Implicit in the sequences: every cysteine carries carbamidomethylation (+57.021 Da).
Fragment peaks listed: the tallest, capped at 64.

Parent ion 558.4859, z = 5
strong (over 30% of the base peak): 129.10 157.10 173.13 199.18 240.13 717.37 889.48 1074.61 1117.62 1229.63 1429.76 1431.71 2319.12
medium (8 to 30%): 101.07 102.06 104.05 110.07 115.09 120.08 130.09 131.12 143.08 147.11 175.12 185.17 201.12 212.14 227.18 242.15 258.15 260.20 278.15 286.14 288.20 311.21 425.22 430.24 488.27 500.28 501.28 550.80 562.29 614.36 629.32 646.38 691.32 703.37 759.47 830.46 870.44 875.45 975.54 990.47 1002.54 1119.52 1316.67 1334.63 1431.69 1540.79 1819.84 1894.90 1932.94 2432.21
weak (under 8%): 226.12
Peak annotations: 147.11 = y1, 278.15 = y2, 425.22 = y3, 562.29 = y4, 691.32 = y5, 875.45 = y7, 990.47 = y8, 1119.52 = y9, 1334.63 = y11, 1431.69 = y12, 1819.84 = y15, 1932.94 = y16, 2319.12 = y20, 2432.21 = y21, 1316.67 = y23++, 157.10 = b2, 258.15 = b3, 130.09 = y1-NH3, 240.13 = b3-H2O, 129.10 = a2, 101.07 = Imm-Q, 102.06 = Imm-E, 104.05 = Imm-M, 110.07 = Imm-H, 120.08 = Imm-F
Best candidate: VGTVIGSNKLEQMPSKEDAIEHFMK
Assignment confidence: 0.99
Other candidates: nothing close
PTMs: none | Formula: C121H198N32O39S2 | Calculated monoisotopic mass: 2787.3935 Da | Intensity explained: 37% | Cleavages seen: 16 of 24 | From protein: Poly [ADP-ribose] polymerase 1 (PARP1, P09874) | Protein positions: 592-616 | Species: Homo sapiens | Measured neutral mass: 2787.393 Da

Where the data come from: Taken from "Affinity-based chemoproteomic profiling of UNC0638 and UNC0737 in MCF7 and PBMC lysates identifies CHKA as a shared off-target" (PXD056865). The specimen is from Homo sapiens. Sample conditions: strain: MCF7; material: whole cell lysate; extract: affinity pull-down on immobilised UNC0965 (biotinylated UNC0638). Peptides were produced with trypsin as the protease. Instrument of acquisition: Q Exactive. Where isotope peaks gave a fragment's charge, it was converted to its singly charged m/z.